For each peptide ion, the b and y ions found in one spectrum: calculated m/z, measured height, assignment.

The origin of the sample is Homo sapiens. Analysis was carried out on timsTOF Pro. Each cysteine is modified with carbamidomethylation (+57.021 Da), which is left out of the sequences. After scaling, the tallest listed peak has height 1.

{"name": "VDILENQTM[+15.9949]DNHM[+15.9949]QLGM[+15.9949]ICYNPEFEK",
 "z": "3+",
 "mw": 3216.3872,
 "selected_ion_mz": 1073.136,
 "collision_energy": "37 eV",
 "data": [[328.187, 0.510, "b3"], [423.224, 0.414, "y3"], [441.271, 0.635, "b4"], [543.732, 0.702, "y8(2+)"], [552.266, 0.625, "y4"], [570.313, 0.625, "b5"], [649.319, 0.394, "y5"], [684.356, 0.096, "b6"], [702.302, 0.529, "y11(2+)"], [763.362, 0.481, "y6"], [787.335, 0.548, "b13(2+)"], [812.415, 0.808, "b7"], [851.364, 0.596, "b14(2+)"], [907.906, 0.586, "b15(2+)"], [913.463, 0.481, "b8"], [926.425, 0.115, "y7"], [936.417, 0.683, "b16(2+)"], [1009.934, 0.644, "b17(2+)"], [1021.942, 0.414, "y16(2+)"], [1060.498, 0.096, "b9"], [1066.476, 0.404, "b18(2+)"], [1079.456, 0.625, "y17(2+)"], [1086.456, 0.548, "y8"], [1152.973, 0.558, "y18(2+)"], [1175.525, 0.135, "b10"], [1199.540, 0.635, "y9"], [1203.497, 0.125, "y19(2+)"], [1228.023, 0.404, "b20(2+)"], [1285.045, 0.529, "b21(2+)"], [1324.548, 1.000, "y21(2+)"], [1389.069, 0.385, "y22(2+)"], [1403.597, 0.327, "y11"], [1426.627, 0.221, "b12"], [1471.627, 0.548, "b24(2+)"]]}

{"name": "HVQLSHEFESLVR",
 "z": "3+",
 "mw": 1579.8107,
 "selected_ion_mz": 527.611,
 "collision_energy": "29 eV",
 "data": [[237.135, 0.219, "b2"], [274.187, 0.174, "y2"], [351.688, 0.357, "b6(2+)"], [365.193, 0.138, "b3"], [387.271, 0.183, "y3"], [416.209, 0.198, "b7(2+)"], [474.303, 0.721, "y4"], [478.277, 0.192, "b4"], [489.743, 0.162, "b8(2+)"], [508.762, 0.261, "y8(2+)"], [552.278, 0.213, "y9(2+)"], [554.265, 0.207, "b9(2+)"], [565.309, 0.417, "b5"], [597.781, 0.183, "b10(2+)"], [603.346, 1.000, "y5"], [608.820, 0.369, "y10(2+)"], [654.323, 0.138, "b11(2+)"], [672.849, 0.162, "y11(2+)"], [702.368, 0.231, "b6"], [722.383, 0.522, "y12(2+)"], [750.414, 0.483, "y6"], [831.411, 0.075, "b7"], [879.457, 0.652, "y7"], [978.479, 0.084, "b8"], [1016.516, 0.069, "y8"], [1103.548, 0.228, "y9"]]}

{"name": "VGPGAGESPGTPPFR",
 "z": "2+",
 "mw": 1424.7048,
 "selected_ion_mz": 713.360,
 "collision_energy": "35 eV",
 "data": [[311.171, 0.500, "b4"], [382.208, 0.446, "b5"], [419.240, 0.646, "y3"], [439.230, 0.436, "b6"], [516.293, 0.864, "y4"], [568.273, 0.373, "b7"], [617.341, 0.545, "y5"], [655.305, 0.464, "b8"], [674.362, 0.382, "y6"], [771.415, 1.000, "y7"], [809.379, 0.336, "b10"], [858.447, 0.418, "y8"], [910.427, 0.209, "b11"], [987.489, 0.255, "y9"], [1044.511, 0.582, "y10"], [1115.548, 0.309, "y11"], [1172.569, 0.236, "y12"], [1269.622, 0.300, "y13"]]}

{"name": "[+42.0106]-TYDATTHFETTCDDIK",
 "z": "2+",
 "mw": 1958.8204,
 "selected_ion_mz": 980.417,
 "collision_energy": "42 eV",
 "data": [[260.197, 0.431, "y2"], [375.224, 0.543, "y3"], [490.251, 0.638, "y4"], [493.193, 0.190, "b4"], [650.281, 0.681, "y5"], [695.288, 0.121, "b6"], [751.329, 0.207, "y6"], [852.377, 0.216, "y7"], [979.416, 0.198, "b8"], [981.419, 1.000, "y8"], [1108.458, 0.250, "b9"], [1128.488, 0.319, "y9"], [1209.506, 0.086, "b10"], [1265.547, 0.207, "y10"], [1366.594, 0.241, "y11"], [1467.642, 0.086, "y12"]]}

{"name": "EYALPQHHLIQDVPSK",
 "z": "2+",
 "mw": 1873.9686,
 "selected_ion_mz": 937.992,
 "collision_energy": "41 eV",
 "data": [[331.198, 1.000, "y3"], [364.150, 0.281, "b3"], [430.266, 0.306, "y4"], [477.234, 0.083, "b4"], [545.293, 0.372, "y5"], [673.352, 0.413, "y6"], [839.405, 0.579, "b7"], [899.520, 0.207, "y8"], [976.464, 0.207, "b8"], [1036.579, 0.240, "y9"], [1089.548, 0.091, "b9"], [1301.696, 0.380, "y11"], [1398.749, 0.314, "y12"], [1544.786, 0.264, "b13"]]}

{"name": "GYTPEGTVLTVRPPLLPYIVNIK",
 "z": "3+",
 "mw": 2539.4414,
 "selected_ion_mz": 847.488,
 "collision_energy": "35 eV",
 "data": [[221.092, 0.760, "b2"], [322.140, 1.000, "b3"], [374.240, 0.260, "y3"], [375.231, 0.380, "y6(2+)"], [423.758, 0.513, "y7(2+)"], [473.308, 0.167, "y4"], [548.235, 0.187, "b5"], [605.257, 0.580, "b6"], [633.895, 0.353, "y11(2+)"], [706.304, 0.080, "b7"], [711.945, 0.447, "y12(2+)"], [734.893, 0.193, "b14(2+)"], [761.479, 0.393, "y13(2+)"], [805.373, 0.173, "b8"], [812.003, 0.320, "y14(2+)"], [846.508, 0.220, "y7"], [868.545, 0.773, "y15(2+)"], [918.079, 0.373, "y16(2+)"], [968.603, 0.667, "y17(2+)"], [978.035, 0.280, "b18(2+)"], [997.114, 0.620, "y18(2+)"], [1061.635, 0.393, "y19(2+)"], [1110.162, 0.960, "y20(2+)"], [1160.686, 0.420, "y21(2+)"], [1274.674, 0.067, "b12"]]}

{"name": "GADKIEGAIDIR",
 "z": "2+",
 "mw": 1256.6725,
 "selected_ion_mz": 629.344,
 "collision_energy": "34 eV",
 "data": [[288.203, 0.502, "y2"], [372.188, 0.199, "b4"], [403.230, 0.310, "y3"], [485.272, 0.207, "b5"], [516.314, 0.092, "y4"], [587.351, 0.103, "y5"], [614.314, 0.144, "b6"], [644.373, 0.513, "y6"], [671.336, 0.225, "b7"], [742.373, 0.044, "b8"], [773.415, 1.000, "y7"], [855.457, 0.170, "b9"], [886.499, 0.413, "y8"], [970.484, 0.041, "b10"]]}

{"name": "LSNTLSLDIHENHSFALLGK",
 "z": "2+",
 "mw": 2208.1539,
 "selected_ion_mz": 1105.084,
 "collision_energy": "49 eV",
 "data": [[317.218, 0.405, "y3"], [416.214, 0.690, "b4"], [430.302, 0.524, "y4"], [501.340, 0.845, "y5"], [529.298, 1.000, "b5"], [648.408, 0.238, "y6"], [1115.584, 0.310, "y10"], [1223.627, 0.333, "b11"], [1252.643, 0.440, "y11"], [1680.870, 0.357, "y15"]]}

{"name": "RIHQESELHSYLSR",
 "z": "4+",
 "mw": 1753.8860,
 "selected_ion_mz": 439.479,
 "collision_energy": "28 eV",
 "data": [[204.129, 1.000, "b3(2+)"], [262.151, 0.670, "y2"], [268.159, 0.835, "b4(2+)"], [270.192, 0.862, "b2"], [332.680, 0.633, "b5(2+)"], [375.235, 0.504, "y3"], [381.698, 0.605, "y6(2+)"], [407.251, 0.743, "b3"], [438.240, 0.716, "y7(2+)"], [535.310, 0.202, "b4"], [538.298, 0.248, "y4"], [625.330, 0.523, "y5"], [664.353, 0.376, "b5"], [751.385, 0.523, "b6"], [762.389, 0.624, "y6"], [875.473, 0.193, "y7"], [880.427, 0.468, "b7"], [1091.548, 0.202, "y9"]]}

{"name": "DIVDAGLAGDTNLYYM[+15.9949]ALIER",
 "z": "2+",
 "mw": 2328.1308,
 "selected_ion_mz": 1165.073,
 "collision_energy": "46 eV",
 "data": [[229.118, 0.556, "b2"], [304.162, 0.759, "y2"], [417.246, 0.843, "y3"], [443.214, 1.000, "b4"], [514.251, 0.556, "b5"], [530.330, 0.528, "y4"], [571.272, 0.954, "b6"], [601.367, 0.259, "y5"], [684.356, 0.222, "b7"], [748.402, 0.315, "y6"], [755.393, 0.824, "b8"], [812.415, 0.102, "b9"], [911.466, 0.102, "y7"], [927.442, 0.389, "b10"], [1028.490, 0.231, "b11"], [1074.529, 0.398, "y8"], [1187.613, 0.204, "y9"], [1301.656, 0.222, "y10"], [1517.730, 0.093, "y12"], [1574.752, 0.352, "y13"]]}